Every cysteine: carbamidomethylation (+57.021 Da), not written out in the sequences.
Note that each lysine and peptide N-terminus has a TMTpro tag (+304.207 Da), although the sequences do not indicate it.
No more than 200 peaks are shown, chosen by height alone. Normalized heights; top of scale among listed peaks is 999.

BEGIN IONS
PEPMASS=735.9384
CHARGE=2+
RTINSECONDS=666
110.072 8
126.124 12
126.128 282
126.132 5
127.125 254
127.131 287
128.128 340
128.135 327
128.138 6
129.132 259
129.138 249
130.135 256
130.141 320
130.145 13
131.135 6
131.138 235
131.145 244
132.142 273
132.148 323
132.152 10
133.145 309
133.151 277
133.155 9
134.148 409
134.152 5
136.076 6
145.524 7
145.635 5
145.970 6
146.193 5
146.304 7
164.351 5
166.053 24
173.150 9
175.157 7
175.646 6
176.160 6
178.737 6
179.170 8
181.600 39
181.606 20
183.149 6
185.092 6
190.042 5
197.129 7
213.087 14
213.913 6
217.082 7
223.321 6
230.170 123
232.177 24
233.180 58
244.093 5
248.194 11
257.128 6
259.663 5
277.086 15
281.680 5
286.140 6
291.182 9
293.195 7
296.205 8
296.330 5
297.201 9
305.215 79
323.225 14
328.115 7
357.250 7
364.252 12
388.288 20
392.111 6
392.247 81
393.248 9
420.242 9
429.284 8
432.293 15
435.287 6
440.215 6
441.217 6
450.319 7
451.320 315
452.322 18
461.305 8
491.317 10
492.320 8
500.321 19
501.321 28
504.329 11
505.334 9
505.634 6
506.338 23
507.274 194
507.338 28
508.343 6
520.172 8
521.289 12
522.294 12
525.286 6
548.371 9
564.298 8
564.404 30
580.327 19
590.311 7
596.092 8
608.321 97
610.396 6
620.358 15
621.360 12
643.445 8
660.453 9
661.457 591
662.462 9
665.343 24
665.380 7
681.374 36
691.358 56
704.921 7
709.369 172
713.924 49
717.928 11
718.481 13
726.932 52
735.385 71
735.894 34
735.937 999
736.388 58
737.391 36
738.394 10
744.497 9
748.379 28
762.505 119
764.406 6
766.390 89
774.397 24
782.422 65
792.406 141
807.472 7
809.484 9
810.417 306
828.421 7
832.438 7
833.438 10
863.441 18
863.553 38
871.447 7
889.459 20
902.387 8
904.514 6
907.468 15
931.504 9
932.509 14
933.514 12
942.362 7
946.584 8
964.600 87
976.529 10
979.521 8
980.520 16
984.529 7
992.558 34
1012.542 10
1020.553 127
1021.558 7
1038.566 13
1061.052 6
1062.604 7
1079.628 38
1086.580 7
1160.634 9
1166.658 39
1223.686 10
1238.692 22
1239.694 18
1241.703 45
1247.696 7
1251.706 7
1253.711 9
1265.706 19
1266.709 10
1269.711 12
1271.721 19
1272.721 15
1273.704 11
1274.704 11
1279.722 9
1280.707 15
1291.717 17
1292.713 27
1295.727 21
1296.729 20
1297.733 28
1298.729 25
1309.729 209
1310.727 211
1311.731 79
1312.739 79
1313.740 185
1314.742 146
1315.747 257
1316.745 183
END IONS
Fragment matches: y1+ (451.320), y2+ (564.404), y3+ (661.457), y4+ (762.505), y5+ (863.553), y6+ (964.600), y7+ (1079.628), b1+ (392.247), b2+ (507.274), b3+ (608.321), b4+ (709.369), b5+ (810.417), b6+ (907.468), b7+ (1020.553), y3-H2O+ (643.445), y4-H2O+ (744.497), y6-H2O+ (946.584), y7-NH3+ (1062.604), b3-H2O+ (590.311), b4-H2O+ (691.358), b5-H2O+ (792.406), b6-H2O+ (889.459), a1+ (364.252), a3+ (580.327), a4+ (681.374), a5+ (782.422), a7+ (992.558), p-H2O++ (726.932), p++ (735.937), int. DT (217.082), tag ion (305.215), reporter ion (126.124), reporter ion (126.128), reporter ion (126.132), reporter ion (127.125), reporter ion (127.131), reporter ion (128.128), reporter ion (128.135), reporter ion (128.138), reporter ion (129.132), reporter ion (129.138), reporter ion (130.135), reporter ion (130.141), reporter ion (130.145), reporter ion (131.135), reporter ion (131.138), reporter ion (131.145), reporter ion (132.142), reporter ion (132.148), reporter ion (132.152), reporter ion (133.145), reporter ion (133.151), reporter ion (133.155), reporter ion (134.148), reporter ion (134.152), b1+ 13C (393.248), y1+ 13C (452.322), y3+ 13C (662.462), b7+ 13C (1021.558)
Interpretation: SDTTTPIK, near certain, 99%
Mods: only the fixed ones; Calculated mass: 1469.8587 Da; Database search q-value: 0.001; Protein: Vinculin (Vcl, Q64727); Location: 600-607; Species: Mus musculus; Cleavage: one end was not made by the enzyme

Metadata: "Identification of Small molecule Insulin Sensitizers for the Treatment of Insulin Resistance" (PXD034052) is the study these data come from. Material from Mus musculus was analysed. Experimental condition: multiplex: pooled TMTpro-16plex channels of mixed experimental conditions. enzyme=trypsin. Instrument = Orbitrap Eclipse; fragmentation = HCD.